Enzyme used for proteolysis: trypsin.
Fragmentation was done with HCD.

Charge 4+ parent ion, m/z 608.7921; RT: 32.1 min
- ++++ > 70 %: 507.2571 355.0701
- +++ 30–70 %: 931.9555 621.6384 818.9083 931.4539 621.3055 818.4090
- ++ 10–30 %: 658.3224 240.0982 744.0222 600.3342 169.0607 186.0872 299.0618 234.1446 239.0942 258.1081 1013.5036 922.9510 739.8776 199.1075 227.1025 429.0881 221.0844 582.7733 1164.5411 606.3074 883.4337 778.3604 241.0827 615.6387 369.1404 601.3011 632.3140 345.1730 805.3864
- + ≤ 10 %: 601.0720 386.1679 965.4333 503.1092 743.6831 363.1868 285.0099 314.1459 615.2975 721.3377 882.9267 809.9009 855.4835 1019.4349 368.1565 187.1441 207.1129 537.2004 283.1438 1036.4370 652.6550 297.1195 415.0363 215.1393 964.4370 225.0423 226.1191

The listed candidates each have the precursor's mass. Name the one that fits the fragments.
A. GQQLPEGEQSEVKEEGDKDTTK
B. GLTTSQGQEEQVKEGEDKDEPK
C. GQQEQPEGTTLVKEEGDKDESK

C.

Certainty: confident
Peak labels: 169.0607 [b_2-NH3+], 186.0872 [b_2+], 234.1446 [y_2+], 297.1195 [b_3-NH3+], 314.1459 [b_3+], 345.1730 [y_3-H2O+], 363.1868 [y_3+], 368.1565 [int(QQE-H2O)], 386.1679 [int(QQE)], 582.7733 [y_10++], 606.3074 [y_5+], 621.3055 [y_17+++], 621.6384 [y_17+++ isotope], 632.3140 [y_11++], 721.3377 [y_6+], 778.3604 [y_7+], 809.9009 [y_15-NH3++], 818.4090 [y_15++], 818.9083 [y_15++ isotope], 882.9267 [y_16++], 922.9510 [y_17-NH3++], 931.4539 [y_17++], 931.9555 [y_17++ isotope], 1036.4370 [y_9+], 1164.5411 [y_10+]